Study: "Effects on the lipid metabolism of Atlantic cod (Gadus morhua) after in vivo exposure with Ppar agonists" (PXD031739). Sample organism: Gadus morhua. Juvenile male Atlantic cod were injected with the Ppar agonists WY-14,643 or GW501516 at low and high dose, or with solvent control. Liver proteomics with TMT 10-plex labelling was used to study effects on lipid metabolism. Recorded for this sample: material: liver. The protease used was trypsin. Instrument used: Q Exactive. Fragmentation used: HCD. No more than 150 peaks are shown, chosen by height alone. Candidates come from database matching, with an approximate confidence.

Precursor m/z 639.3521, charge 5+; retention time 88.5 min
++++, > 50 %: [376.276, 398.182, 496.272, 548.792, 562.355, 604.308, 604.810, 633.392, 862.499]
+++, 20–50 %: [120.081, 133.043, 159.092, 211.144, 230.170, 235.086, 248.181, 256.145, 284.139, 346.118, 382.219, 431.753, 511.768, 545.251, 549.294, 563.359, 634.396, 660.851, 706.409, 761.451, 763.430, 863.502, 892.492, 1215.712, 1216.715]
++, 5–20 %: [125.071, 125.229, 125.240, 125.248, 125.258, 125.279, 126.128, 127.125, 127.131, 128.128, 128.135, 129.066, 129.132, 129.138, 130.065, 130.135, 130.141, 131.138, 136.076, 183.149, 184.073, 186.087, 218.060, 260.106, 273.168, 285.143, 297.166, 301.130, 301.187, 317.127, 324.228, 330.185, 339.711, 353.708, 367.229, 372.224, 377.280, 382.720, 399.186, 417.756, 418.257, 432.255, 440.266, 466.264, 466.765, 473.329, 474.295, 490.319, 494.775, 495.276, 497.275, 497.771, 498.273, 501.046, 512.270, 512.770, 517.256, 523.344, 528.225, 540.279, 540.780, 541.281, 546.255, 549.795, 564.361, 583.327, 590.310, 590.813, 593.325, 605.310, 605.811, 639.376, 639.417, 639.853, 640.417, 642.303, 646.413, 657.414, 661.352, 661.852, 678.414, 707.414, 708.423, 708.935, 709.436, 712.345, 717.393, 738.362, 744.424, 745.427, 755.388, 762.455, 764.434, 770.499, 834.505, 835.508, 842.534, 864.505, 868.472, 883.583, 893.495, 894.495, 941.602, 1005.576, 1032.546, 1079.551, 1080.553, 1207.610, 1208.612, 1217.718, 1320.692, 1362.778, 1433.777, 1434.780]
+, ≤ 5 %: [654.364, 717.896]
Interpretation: [+229.1629]-HEPIGVC[+57.0215]GQIIPWNFPLLMQAWK[+229.1629]
Probability correct: 99%
Formula: C145[13C]8H232N34[15N]2O34S2
Intensity explained: 78%
Backbone bonds with an ion: 19 of 22
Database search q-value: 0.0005
Assigned peaks: 604.308 is b9 2+ | 562.355 is y2 | 376.276 is y1 | 862.499 is b6 | 633.392 is y3 | 398.182 is internal PWN | 604.810 is b9 2+ isotope | 496.272 is b2 | 763.430 is b5 | 346.118 is internal C[+57.0215]GQ | 284.139 is internal PW | 382.219 is b5 2+ | 706.409 is b4 | 230.170 is whole tag | 863.502 is b6 isotope | 1215.712 is y8 | 761.451 is y4 | 660.851 is b10 2+ | 545.251 is internal PWNF | 892.492 is y5 | 256.145 is internal PW-CO | 159.092 is W immonium | 511.768 is b7 2+ | 563.359 is y2 isotope | 1216.715 is y8 isotope | 431.753 is b6 2+ | 120.081 is F immonium | 133.043 is C(cam) immonium | 211.144 is internal PI | 634.396 is y3 isotope | 661.352 is b10 2+ isotope | 512.270 is b7 2+ isotope | 1207.610 is b9 | 605.310 is b9 2+ 2nd isotope | 128.128 is reporter | 129.132 is reporter | 540.279 is b8 2+ | 130.135 is reporter | 893.495 is y5 isotope | 399.186 is internal PWN isotope | 494.775 is y6-NH3 2+ | 382.720 is b5 2+ isotope | 130.141 is reporter | 127.131 is reporter | 297.166 is b3 2+ | 367.229 is b1 | 744.424 is y4-NH3 | 129.138 is reporter | 183.149 is internal PI-CO | 707.414 is b4 isotope | 764.434 is b5 isotope | 834.505 is a6 | 762.455 is y4 isotope | 432.255 is b6 2+ isotope | 377.280 is y1 isotope | 260.106 is internal VC[+57.0215] | 127.125 is reporter | 1433.777 is b11 | 126.128 is reporter | 273.168 is y2-NH3 2+ | 324.228 is internal IIP | 1217.718 is y8 2nd isotope | 1079.551 is b8 | 131.138 is reporter | 128.135 is reporter | 301.130 is internal WN | 755.388 is internal PWNFPL | 717.393 is b11 2+ | 497.275 is b2 isotope | 218.060 is internal C[+57.0215]G | 1005.576 is y6 | 1208.612 is b9 isotope | 186.087 is internal GQ | 546.255 is internal PWNF isotope | 894.495 is y5 2nd isotope | 540.780 is b8 2+ isotope | 1434.780 is b11 isotope | 864.505 is b6 2nd isotope | 353.708 is b4 2+ | 678.414 is a4 | 593.325 is b3 | 708.423 is b4 2nd isotope | 512.770 is b7 2+ 2nd isotope | 1320.692 is b10 | 317.127 is internal GVC[+57.0215] | 835.508 is a6 isotope | 495.276 is y6-NH3 2+ isotope | 285.143 is internal PW isotope | 1080.553 is b8 isotope | 541.281 is b8 2+ 2nd isotope | 642.303 is internal PWNFP | 661.852 is b10 2+ 2nd isotope | 583.327 is internal PLLMQ | 745.427 is y4-NH3 isotope | 1362.778 is y9 | 564.361 is y2 2nd isotope | 605.811 is b9 2+ 3rd isotope | 717.896 is b11 2+ isotope | 654.364 is internal PLLMQA